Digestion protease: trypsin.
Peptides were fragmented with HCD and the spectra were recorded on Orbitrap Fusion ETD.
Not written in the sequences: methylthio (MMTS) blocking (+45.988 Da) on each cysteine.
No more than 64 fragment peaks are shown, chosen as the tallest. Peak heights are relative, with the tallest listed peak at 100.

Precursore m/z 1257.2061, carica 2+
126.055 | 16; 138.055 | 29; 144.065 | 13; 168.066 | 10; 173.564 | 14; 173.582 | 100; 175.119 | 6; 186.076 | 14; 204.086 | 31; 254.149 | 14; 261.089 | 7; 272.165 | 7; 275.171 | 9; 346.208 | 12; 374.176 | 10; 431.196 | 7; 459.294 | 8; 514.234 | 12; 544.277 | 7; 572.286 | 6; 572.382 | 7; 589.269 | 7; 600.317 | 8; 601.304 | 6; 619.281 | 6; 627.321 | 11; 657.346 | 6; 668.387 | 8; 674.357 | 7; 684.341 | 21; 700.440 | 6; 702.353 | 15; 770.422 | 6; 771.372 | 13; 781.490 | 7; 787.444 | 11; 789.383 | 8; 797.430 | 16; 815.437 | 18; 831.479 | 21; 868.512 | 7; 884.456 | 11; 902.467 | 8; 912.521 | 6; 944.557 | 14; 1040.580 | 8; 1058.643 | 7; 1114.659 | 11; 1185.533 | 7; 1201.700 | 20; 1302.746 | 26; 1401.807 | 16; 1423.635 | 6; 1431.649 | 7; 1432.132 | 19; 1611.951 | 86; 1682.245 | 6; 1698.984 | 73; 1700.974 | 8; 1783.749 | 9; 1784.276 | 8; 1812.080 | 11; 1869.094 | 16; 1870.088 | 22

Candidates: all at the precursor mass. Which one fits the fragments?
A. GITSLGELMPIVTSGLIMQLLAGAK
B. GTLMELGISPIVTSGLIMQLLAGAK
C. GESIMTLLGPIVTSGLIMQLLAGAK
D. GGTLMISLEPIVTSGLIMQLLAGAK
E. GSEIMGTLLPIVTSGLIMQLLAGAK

Candidate B.

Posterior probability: 0.99
Ions assigned:
m/z 254.149: b3-H2O
m/z 261.089: internal ME
m/z 272.165: b3
m/z 275.171: y3
m/z 346.208: y4
m/z 374.176: internal LME
m/z 431.196: internal MELG
m/z 459.294: y5
m/z 514.234: b5-H2O
m/z 572.382: y6
m/z 627.321: b6-H2O
m/z 674.357: a7
m/z 684.341: b7-H2O
m/z 700.440: y7
m/z 702.353: b7
m/z 787.444: a8
m/z 797.430: b8-H2O
m/z 815.437: b8
m/z 831.479: y8
m/z 884.456: b9-H2O
m/z 902.467: b9
m/z 944.557: y9
m/z 1114.659: y11
m/z 1201.700: y12
m/z 1302.746: y13
m/z 1401.807: y14
m/z 1611.951: y16
m/z 1698.984: y17
m/z 1812.080: y18
m/z 1869.094: y19
m/z 1870.088: y19 isotope